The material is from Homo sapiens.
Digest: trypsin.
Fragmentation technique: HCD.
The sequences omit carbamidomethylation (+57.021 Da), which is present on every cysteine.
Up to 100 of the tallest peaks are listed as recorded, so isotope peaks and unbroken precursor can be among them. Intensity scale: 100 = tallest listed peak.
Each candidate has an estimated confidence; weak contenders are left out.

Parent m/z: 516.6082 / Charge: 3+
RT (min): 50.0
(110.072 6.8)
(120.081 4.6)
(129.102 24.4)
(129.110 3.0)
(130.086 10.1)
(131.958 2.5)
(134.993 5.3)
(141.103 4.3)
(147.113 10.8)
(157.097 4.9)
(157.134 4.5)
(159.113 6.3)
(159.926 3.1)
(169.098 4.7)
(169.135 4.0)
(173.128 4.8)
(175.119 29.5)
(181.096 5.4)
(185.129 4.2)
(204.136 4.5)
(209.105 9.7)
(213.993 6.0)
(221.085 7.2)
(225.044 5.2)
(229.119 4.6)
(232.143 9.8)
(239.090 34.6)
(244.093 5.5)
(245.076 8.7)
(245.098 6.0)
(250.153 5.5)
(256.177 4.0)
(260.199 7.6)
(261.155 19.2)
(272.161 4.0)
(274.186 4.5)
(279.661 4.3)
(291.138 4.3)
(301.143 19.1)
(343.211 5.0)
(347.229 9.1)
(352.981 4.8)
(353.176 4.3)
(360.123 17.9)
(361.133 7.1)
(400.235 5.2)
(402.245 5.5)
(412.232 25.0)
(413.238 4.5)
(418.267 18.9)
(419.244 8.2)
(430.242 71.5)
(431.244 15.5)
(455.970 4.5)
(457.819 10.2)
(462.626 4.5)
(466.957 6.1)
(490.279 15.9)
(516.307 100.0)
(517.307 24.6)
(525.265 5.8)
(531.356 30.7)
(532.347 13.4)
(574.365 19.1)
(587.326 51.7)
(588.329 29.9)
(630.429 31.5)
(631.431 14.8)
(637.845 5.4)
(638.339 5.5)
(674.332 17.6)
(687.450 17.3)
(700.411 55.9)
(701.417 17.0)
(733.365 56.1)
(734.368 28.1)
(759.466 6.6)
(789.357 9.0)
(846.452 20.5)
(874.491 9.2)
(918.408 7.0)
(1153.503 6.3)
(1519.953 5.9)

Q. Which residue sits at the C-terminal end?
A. Lysine [K].

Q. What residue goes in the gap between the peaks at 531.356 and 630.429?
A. The spacing of 99.073 matches valine (V), whose residue mass is 99.068.

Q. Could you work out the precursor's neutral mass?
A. 1546.803 Da, found by subtracting 1.00728 from the m/z and multiplying the difference by 3.

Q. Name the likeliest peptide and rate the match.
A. RVSSPM(+15.99)DEVLASLK (99%)

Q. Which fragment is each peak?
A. b_2-17^2+ 120.081, y_1-18 129.102, y_1-17 130.086, y_1 147.113, b_2 256.177, y_2 260.199, internal-LAS 272.161, b_3 343.211, y_3 347.229, internal-PM(+15.99)D 360.123, a_4 402.245, b_4-18 412.232, internal-EVLA 413.238, y_4 418.267, b_4 430.242, b_4 isotope 431.244, y_5 531.356, y_6 630.429, y_6 isotope 631.431, b_6 674.332, y_7 759.466, b_7 789.357, y_8 874.491, b_8 918.408

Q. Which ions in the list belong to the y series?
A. y1, y2, y3, y4, y5, y6, y7 and y8.